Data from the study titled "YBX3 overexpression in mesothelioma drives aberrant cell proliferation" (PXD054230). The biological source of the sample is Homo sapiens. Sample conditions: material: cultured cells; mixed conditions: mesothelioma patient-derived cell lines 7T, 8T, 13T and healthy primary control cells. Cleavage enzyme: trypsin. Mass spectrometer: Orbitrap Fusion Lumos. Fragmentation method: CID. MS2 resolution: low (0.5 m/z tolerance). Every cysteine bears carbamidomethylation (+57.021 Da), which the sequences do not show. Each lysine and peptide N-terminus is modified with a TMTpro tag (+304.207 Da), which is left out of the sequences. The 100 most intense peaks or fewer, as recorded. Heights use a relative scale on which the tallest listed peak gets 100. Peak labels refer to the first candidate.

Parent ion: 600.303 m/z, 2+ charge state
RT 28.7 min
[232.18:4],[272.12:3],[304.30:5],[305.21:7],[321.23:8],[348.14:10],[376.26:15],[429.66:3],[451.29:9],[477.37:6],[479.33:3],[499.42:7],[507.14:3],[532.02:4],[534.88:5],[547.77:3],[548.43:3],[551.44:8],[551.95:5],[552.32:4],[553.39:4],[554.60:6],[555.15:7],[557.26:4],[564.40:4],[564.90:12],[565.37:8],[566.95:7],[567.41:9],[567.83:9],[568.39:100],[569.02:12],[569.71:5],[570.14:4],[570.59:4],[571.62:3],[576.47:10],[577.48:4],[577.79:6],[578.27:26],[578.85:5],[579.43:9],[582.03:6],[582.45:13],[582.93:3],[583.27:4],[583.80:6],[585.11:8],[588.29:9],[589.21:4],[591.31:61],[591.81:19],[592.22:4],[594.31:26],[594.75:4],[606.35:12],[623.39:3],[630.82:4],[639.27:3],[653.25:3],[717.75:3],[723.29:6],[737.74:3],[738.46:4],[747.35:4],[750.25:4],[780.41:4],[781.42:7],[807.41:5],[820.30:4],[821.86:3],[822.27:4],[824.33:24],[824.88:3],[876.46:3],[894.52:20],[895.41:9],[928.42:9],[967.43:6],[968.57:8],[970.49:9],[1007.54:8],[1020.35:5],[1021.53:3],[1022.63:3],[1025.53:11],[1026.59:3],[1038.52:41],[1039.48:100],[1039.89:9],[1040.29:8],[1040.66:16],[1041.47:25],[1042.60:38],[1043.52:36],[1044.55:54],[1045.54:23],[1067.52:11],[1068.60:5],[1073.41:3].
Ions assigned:
| m/z | ion |
|---|---|
| 594.31 | y6 |
| 723.29 | y7 |
| 824.33 | y8 |
| 376.26 | b1 |
| 477.37 | b2 |
| 606.35 | b3 |
| 807.41 | b6 |
| 894.52 | b7 |
| 1025.53 | b8 |
| 588.29 | b3-H2O |
| 876.46 | b7-H2O |
| 1007.54 | b8-H2O |
| 348.14 | a1 |
| 578.27 | a3 |
| 591.31 | precursor-H2O++ |
| 589.21 | b3-H2O iso1 |
| 895.41 | b7 iso1 |
| 1026.59 | b8 iso1 |
Best hit: ATEGSGSMR, probability 0.99
Explained intensity: 23%; Cleavages seen: 6 of 8; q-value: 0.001; Taxon: Homo sapiens; Observed mass: 1198.591 Da; Order not shown by the fragments: G4-G6